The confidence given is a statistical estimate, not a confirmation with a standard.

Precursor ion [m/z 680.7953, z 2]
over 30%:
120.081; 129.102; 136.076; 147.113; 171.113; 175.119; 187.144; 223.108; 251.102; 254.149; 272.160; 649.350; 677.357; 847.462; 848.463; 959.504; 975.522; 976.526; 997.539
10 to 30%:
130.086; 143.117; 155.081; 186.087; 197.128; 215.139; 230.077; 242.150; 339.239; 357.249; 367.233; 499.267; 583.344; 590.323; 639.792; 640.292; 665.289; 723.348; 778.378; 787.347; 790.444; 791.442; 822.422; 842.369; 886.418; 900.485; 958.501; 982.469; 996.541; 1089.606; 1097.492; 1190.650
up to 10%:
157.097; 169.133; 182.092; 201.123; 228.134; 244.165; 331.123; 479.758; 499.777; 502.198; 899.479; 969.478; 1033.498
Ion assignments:
F immonium 120.08
Y immonium 136.08
y1 175.12
b2-H2O 182.09
b5-NH3 502.20
y5-CH4SO 665.29
y6-CH4SO 778.38
y6 842.37
y8-CH4SO 982.47
y9-CH4SO 1097.49
Candidates:
  QADGFLM[+15.9949]EYDR (low)
Measured neutral mass: 1359.576 Da
Apparently also in the isolation window: VATIQGLSGTGSLR/2 at m/z 680.38, with b2 171.11, b3 272.16, y6 590.32, y7 677.36, y8 790.44, y9 847.46, y10 975.52

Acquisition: The origin of the sample is Arabidopsis thaliana. The protein sample was treated with trypsin for digestion. The spectra come from Orbitrap Exploris 480, and fragmentation was by HCD.